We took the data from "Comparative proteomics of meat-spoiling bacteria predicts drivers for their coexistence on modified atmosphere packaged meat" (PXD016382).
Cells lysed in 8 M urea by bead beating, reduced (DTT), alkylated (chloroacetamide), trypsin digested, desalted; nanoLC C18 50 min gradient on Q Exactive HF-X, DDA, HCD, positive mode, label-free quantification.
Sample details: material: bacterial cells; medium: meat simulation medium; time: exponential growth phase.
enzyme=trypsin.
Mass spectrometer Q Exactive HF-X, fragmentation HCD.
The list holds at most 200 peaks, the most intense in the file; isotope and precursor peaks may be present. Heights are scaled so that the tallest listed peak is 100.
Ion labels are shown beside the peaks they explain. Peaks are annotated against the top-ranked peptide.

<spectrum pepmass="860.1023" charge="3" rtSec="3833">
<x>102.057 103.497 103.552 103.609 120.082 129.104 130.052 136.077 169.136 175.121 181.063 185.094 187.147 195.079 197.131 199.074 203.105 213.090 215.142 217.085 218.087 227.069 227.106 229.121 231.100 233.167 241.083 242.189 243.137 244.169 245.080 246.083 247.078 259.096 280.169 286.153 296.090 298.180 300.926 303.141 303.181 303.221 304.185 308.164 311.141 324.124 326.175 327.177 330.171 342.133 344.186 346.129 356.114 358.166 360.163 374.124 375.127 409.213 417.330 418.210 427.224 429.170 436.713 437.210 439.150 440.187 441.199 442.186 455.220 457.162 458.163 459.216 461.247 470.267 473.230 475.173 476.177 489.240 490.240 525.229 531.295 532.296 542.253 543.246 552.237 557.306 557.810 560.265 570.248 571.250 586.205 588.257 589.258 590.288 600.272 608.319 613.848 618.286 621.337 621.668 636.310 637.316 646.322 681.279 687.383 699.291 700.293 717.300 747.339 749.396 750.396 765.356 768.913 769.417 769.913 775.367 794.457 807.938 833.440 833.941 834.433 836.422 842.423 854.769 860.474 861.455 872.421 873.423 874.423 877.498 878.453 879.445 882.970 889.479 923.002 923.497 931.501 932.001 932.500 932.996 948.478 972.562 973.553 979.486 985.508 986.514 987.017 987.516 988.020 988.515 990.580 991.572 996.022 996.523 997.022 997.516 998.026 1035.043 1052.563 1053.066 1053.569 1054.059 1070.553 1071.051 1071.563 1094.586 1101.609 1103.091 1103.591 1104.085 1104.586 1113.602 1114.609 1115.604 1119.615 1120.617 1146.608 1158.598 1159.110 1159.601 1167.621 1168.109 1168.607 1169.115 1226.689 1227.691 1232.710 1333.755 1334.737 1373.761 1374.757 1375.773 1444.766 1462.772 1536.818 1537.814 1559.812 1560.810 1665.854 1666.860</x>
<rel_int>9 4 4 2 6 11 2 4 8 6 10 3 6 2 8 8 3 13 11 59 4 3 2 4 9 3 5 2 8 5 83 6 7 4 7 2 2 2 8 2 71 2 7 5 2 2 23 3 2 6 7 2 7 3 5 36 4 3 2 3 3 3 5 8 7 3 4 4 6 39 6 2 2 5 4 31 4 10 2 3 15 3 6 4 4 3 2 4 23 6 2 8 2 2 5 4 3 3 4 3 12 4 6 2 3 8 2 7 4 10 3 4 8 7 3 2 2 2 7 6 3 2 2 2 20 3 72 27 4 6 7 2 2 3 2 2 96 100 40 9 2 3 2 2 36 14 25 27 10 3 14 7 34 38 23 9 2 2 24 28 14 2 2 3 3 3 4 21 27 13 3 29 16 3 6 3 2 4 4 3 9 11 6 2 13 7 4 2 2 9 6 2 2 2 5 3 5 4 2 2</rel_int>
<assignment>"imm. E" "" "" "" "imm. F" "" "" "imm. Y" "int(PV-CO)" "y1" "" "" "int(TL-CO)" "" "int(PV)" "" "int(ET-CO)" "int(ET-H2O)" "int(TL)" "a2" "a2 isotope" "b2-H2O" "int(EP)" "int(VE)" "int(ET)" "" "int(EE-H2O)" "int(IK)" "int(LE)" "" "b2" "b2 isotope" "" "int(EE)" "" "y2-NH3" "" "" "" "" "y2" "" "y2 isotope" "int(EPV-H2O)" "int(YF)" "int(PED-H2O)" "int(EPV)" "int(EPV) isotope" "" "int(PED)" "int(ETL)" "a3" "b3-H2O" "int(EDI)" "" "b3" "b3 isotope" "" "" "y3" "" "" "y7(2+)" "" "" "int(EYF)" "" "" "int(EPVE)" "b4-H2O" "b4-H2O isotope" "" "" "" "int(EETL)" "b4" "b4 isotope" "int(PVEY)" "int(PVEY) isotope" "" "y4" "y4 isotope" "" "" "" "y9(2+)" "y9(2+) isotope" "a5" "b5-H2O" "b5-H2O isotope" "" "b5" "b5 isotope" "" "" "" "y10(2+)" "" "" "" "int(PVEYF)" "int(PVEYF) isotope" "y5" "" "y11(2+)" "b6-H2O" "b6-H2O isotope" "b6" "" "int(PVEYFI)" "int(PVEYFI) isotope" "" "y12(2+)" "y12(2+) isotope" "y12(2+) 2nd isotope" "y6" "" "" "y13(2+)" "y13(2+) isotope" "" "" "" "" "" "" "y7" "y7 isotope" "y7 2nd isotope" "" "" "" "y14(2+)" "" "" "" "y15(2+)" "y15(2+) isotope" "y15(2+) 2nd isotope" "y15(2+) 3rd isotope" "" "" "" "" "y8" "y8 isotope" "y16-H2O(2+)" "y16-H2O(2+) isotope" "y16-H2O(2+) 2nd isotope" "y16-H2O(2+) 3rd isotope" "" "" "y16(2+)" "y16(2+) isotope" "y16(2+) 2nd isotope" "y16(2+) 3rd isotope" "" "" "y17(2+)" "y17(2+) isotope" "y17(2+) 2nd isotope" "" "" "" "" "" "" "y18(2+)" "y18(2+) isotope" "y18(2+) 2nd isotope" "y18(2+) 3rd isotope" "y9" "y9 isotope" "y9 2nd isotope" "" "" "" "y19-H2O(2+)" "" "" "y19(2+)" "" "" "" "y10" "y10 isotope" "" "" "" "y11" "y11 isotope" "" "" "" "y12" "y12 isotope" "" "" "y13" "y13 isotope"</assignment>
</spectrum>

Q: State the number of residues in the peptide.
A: Length: 21 residues.

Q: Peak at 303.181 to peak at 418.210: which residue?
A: The gap is 115.029, which matches aspartate (D), residue mass 115.027.

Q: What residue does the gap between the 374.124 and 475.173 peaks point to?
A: They sit 101.049 apart, and that matches threonine (T) (residue mass 101.048).

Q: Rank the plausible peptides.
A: DEETLEPVEYFIKLPEDIDQR (99%)

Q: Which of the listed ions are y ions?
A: y1, y2, y3, y4, y5, y6, y7, y8, y9, y10, y11, y12, y13, y14, y15, y16, y17, y18 and y19.

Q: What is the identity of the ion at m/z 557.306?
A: m/z 557.306 is identified as y9(2+), representing the last 9 residues (KLPEDIDQR), charge 2+.

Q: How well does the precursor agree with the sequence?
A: +14.1 ppm, based on a calculated m/z of 860.0902.